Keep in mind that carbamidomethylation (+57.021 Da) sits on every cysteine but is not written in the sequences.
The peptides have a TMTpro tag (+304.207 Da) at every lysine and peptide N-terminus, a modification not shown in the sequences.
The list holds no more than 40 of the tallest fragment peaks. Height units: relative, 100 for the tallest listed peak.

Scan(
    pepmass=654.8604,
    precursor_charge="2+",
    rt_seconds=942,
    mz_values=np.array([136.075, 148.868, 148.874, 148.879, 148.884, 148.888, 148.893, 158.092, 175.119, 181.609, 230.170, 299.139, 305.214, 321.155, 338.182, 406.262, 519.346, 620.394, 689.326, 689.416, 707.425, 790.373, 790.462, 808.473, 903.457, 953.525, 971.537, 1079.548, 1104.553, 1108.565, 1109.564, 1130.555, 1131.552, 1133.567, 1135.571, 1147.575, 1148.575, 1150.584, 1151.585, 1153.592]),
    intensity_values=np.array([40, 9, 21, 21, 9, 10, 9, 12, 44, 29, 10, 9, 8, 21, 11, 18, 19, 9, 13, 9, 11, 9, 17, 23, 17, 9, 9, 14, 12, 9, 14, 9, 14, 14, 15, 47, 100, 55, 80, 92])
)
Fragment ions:
| m/z | ion |
|---|---|
| 175.119 | y1 +R |
| 338.182 | y2 +Y |
| 689.326 | y5 +STY |
| 790.373 | y6 +T |
| 903.457 | y7 +I |
| 406.262 | b1 +T |
| 519.346 | b2 +I |
| 620.394 | b3 +T |
| 707.425 | b4 +S |
| 808.473 | b5 +T |
| 971.537 | b6 +Y |
| 158.092 | y1-17 |
| 321.155 | y2-17 |
| 689.416 | b4-18 |
| 790.462 | b5-18 |
| 953.525 | b6-18 |
| 136.075 | imm(Y) |
| 305.214 | intact tag |
Best match: TITSTYYR (0.99)
Theoretical neutral mass: 1307.7046 Da
Share of listed intensity explained: 33%
Cleavages seen: 7 of 7
Measured neutral mass: 1307.706 Da
Order not fixed by the main ion series: none

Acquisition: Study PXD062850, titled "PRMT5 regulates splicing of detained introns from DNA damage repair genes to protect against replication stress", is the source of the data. Sample from Homo sapiens. The sample: material: Merkel cell carcinoma cells. Proteolytic enzyme: trypsin. Mass spectrometer Orbitrap Eclipse, fragmentation HCD.